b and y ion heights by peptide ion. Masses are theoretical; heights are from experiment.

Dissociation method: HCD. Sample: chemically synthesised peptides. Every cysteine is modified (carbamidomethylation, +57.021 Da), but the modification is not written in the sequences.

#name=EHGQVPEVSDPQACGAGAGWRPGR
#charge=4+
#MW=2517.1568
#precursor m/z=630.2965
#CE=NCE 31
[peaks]
mz[175.119] = 2 y(1)
mz[267.109] = 7 b(2)
mz[324.130] = 2 b(3)
mz[324.659] = 3 b(6)++
mz[329.193] = 7 y(3)
mz[389.180] = 3 b(7)++
mz[428.730] = 4 y(8)++
mz[438.714] = 3 b(8)++
mz[452.189] = 12 b(4)
mz[464.249] = 2 y(9)++
mz[480.902] = 49 y(14)+++
mz[482.230] = 2 b(9)++
mz[492.760] = 16 y(10)++
mz[551.257] = 44 b(5)
mz[572.775] = 27 y(11)++
mz[608.294] = 56 y(12)++
mz[648.310] = 1 b(6)
mz[656.643] = 3 y(19)+++
mz[672.323] = 18 y(13)++
mz[687.818] = 1 b(13)++
mz[720.849] = 100 y(14)++
mz[777.353] = 22 b(7)
mz[778.363] = 15 y(15)++
mz[821.879] = 14 y(16)++
mz[871.413] = 6 y(17)++
mz[876.421] = 6 b(8)
mz[935.934] = 1 y(18)++
mz[963.453] = 2 b(9)
mz[984.461] = 2 y(19)++
mz[1078.480] = 7 b(10)
//

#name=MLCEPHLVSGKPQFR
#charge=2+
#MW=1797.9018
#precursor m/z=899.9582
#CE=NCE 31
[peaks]
mz[175.119] = 14 y(1)
mz[245.132] = 9 b(2)
mz[405.162] = 22 b(3)
mz[534.205] = 13 b(4)
mz[547.299] = 44 y(4)
mz[584.833] = 13 y(10)++
mz[633.359] = 100 y(11)++
mz[697.881] = 3 y(12)++
mz[732.415] = 15 y(6)
mz[768.317] = 20 b(6)
mz[777.896] = 44 y(13)++
mz[819.447] = 66 y(7)
mz[834.438] = 6 y(14)++
mz[881.401] = 41 b(7)
mz[918.516] = 60 y(8)
mz[980.469] = 28 b(8)
mz[1031.600] = 39 y(9)
mz[1067.501] = 9 b(9)
mz[1168.659] = 14 y(10)
mz[1252.618] = 15 b(11)
mz[1265.711] = 81 y(11)
mz[1394.754] = 11 y(12)
mz[1554.785] = 5 y(13)
//

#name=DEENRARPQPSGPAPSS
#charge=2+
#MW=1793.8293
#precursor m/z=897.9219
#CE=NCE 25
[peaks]
mz[245.077] = 5 b(2)
mz[290.135] = 11 y(3)
mz[515.246] = 3 y(6)
mz[640.803] = 5 b(11)++
mz[644.263] = 3 b(5)
mz[669.313] = 3 b(12)++
mz[699.331] = 9 y(8)
mz[711.366] = 35 y(14)++
mz[753.358] = 8 b(14)++
mz[775.887] = 19 y(15)++
mz[840.408] = 100 y(16)++
mz[845.401] = 7 b(16)++
mz[871.402] = 8 b(7)
mz[924.442] = 10 y(10)
mz[1151.580] = 3 y(12)
//

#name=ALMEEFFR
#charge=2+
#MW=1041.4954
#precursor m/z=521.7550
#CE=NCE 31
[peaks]
mz[175.119] = 10 y(1)
mz[185.128] = 29 b(2)
mz[316.169] = 2 b(3)
mz[322.187] = 6 y(2)
mz[429.694] = 5 y(6)++
mz[469.256] = 14 y(3)
mz[486.236] = 1 y(7)++
mz[598.298] = 37 y(4)
mz[727.341] = 61 y(5)
mz[858.381] = 100 y(6)
mz[971.466] = 2 y(7)
//

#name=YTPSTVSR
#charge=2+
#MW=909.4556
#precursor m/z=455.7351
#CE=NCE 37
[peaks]
mz[175.119] = 12 y(1)
mz[262.151] = 5 y(2)
mz[265.118] = 8 b(2)
mz[323.680] = 25 y(6)++
mz[361.219] = 8 y(3)
mz[462.267] = 31 y(4)
mz[549.299] = 80 y(5)
mz[646.352] = 100 y(6)
mz[747.400] = 2 y(7)
//

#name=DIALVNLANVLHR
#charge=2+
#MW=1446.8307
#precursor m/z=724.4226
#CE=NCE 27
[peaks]
mz[175.119] = 15 y(1)
mz[229.118] = 29 b(2)
mz[300.155] = 97 b(3)
mz[312.178] = 24 y(2)
mz[413.239] = 68 b(4)
mz[425.262] = 21 y(3)
mz[468.772] = 6 y(8)++
mz[512.308] = 24 b(5)
mz[518.307] = 18 y(9)++
mz[524.330] = 6 y(4)
mz[574.849] = 26 y(10)++
mz[610.367] = 41 y(11)++
mz[626.351] = 9 b(6)
mz[638.373] = 24 y(5)
mz[666.909] = 6 y(12)++
mz[709.410] = 59 y(6)
mz[739.435] = 12 b(7)
mz[810.472] = 3 b(8)
mz[822.494] = 24 y(7)
mz[936.537] = 100 y(8)
mz[1023.583] = 9 b(10)
mz[1035.606] = 59 y(9)
mz[1148.690] = 12 y(10)
mz[1219.727] = 9 y(11)
mz[1273.726] = 6 b(12)
//

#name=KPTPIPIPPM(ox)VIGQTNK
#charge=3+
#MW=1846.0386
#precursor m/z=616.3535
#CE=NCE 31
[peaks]
mz[147.113] = 5 y(1)
mz[226.155] = 5 b(2)
mz[261.156] = 5 y(2)
mz[317.700] = 11 b(6)++
mz[327.203] = 2 b(3)
mz[362.203] = 4 y(3)
mz[380.222] = 3 y(7)++
mz[422.768] = 3 b(8)++
mz[424.255] = 1 b(4)
mz[471.295] = 1 b(9)++
mz[502.266] = 16 y(9)++
mz[537.340] = 38 b(5)
mz[544.812] = 4 b(10)++
mz[547.283] = 16 y(5)
mz[550.792] = 100 y(10)++
mz[594.346] = 2 b(11)++
mz[660.367] = 11 y(6)
mz[747.476] = 75 b(7)
mz[759.436] = 32 y(7)
mz[906.471] = 4 y(8)
mz[1003.524] = 28 y(9)
mz[1088.617] = 1 b(10)
mz[1100.577] = 9 y(10)
//

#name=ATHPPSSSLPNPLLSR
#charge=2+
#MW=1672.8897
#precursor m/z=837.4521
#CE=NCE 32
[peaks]
mz[175.119] = 3 y(1)
mz[262.151] = 1 y(2)
mz[310.151] = 24 b(3)
mz[407.204] = 2 b(4)
mz[585.372] = 3 y(5)
mz[634.354] = 6 y(12)++
mz[682.880] = 100 y(13)++
mz[751.410] = 12 y(14)++
mz[796.468] = 13 y(7)
mz[909.552] = 2 y(8)
mz[996.584] = 3 y(9)
mz[1083.616] = 3 y(10)
mz[1170.648] = 5 y(11)
mz[1267.700] = 20 y(12)
mz[1364.753] = 44 y(13)
//

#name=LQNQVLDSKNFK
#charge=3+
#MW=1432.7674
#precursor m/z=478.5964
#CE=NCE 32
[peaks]
mz[147.113] = 19 y(1)
mz[242.150] = 47 b(2)
mz[268.663] = 1 y(4)++
mz[294.181] = 15 y(2)
mz[312.179] = 47 y(5)++
mz[356.193] = 7 b(3)
mz[369.693] = 10 y(6)++
mz[408.224] = 33 y(3)
mz[426.235] = 23 y(7)++
mz[475.769] = 11 y(8)++
mz[484.251] = 26 b(4)
mz[536.319] = 12 y(4)
mz[583.320] = 13 b(5)
mz[596.820] = 39 y(10)++
mz[623.351] = 55 y(5)
mz[660.849] = 16 y(11)++
mz[738.378] = 88 y(6)
mz[851.462] = 100 y(7)
mz[950.531] = 56 y(8)
mz[1078.589] = 5 y(9)
mz[1192.632] = 1 y(10)
//

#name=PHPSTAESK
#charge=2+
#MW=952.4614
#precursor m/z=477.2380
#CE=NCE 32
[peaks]
mz[147.113] = 14 y(1)
mz[234.145] = 13 y(2)
mz[235.119] = 100 b(2)
mz[360.182] = 4 y(7)++
mz[363.187] = 2 y(3)
mz[428.712] = 15 y(8)++
mz[434.225] = 3 y(4)
mz[535.272] = 5 y(5)
mz[622.304] = 5 y(6)
mz[719.357] = 99 y(7)
//

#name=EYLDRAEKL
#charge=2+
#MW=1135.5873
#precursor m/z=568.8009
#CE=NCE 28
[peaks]
mz[132.102] = 18 y(1)
mz[260.197] = 58 y(2)
mz[293.113] = 51 b(2)
mz[308.692] = 7 y(5)++
mz[366.206] = 3 y(6)++
mz[389.239] = 6 y(3)
mz[406.197] = 3 b(3)
mz[422.748] = 20 y(7)++
mz[460.277] = 6 y(4)
mz[503.254] = 79 b(8)++
mz[504.280] = 48 y(8)++
mz[521.224] = 4 b(4)
mz[616.378] = 27 y(5)
mz[677.325] = 7 b(5)
mz[731.405] = 52 y(6)
mz[748.362] = 17 b(6)
mz[844.489] = 100 y(7)
mz[877.405] = 79 b(7)
mz[1005.500] = 22 b(8)
mz[1007.552] = 8 y(8)
//